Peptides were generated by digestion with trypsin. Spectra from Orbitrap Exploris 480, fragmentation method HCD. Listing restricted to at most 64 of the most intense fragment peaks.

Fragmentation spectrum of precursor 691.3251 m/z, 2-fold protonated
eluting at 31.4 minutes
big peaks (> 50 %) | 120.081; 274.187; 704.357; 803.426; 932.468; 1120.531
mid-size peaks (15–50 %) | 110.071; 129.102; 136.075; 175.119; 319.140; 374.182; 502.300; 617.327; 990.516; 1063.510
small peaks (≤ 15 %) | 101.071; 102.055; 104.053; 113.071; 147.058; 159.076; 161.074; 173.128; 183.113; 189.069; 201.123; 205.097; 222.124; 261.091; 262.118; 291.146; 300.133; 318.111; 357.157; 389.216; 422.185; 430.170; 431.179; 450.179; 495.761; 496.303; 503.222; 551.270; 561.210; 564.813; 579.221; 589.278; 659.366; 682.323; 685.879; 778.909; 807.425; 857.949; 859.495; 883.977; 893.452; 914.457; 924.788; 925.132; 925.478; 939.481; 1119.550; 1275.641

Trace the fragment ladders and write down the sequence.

The precursor sits at m/z 691.3251 with charge 2+, so the neutral mass is 1380.636 Da.

The y ladder begins at 19.018 (water plus a proton) and is read from the C-terminus:
y1 175.119: +156.101 = R
y2 274.187: +99.068 = V
y3 389.216: +115.029 = D
y4 502.300: +113.084 = L/I
y5 617.327: +115.027 = D
y6 704.357: +87.030 = S
y7 803.426: +99.069 = V
y8 932.468: +129.042 = E
y9 1063.510: +131.042 = M
y10 1120.531: +57.021 = G
From the last y ion up to MH+: 261.11 = perhaps F + N (order unknown)

b-ion series, N-terminus onward, starting at 1.007 (a proton):
b ion 262.118: +261.111 = perhaps F + N (order unknown)
b ion 319.140: +57.022 = G
b ion 450.179: +131.039 = M
b ion 579.221: +129.042 = E

Sequence with mass gaps: [gap 261.111]GMEVSDLDVR. L is written for L/I.

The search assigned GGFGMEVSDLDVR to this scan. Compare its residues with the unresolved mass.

261.111: GGF, 261.111 by calculation
Peptide mass: 1380.634 Da (calculated).

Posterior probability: 0.99
Labelled peaks:
932.468 → y8
704.357 → y6
120.081 → imm(F)
803.426 → y7
274.187 → y2
1120.531 → y10
1063.510 → y9
175.119 → y1
319.140 → b4
502.300 → y4
617.327 → y5
104.053 → imm(M)
914.457 → y8-H2O
261.091 → int(ME)
262.118 → b3
318.111 → int(GME)
422.185 → a5
189.069 → int(GM)
561.210 → b6-H2O
682.323 → precursor-H2O++
161.074 → int(GM-CO)
389.216 → y3
450.179 → b5
102.055 → imm(E)
205.097 → int(GF)
291.146 → a4
431.179 → int(EVSD)
579.221 → b6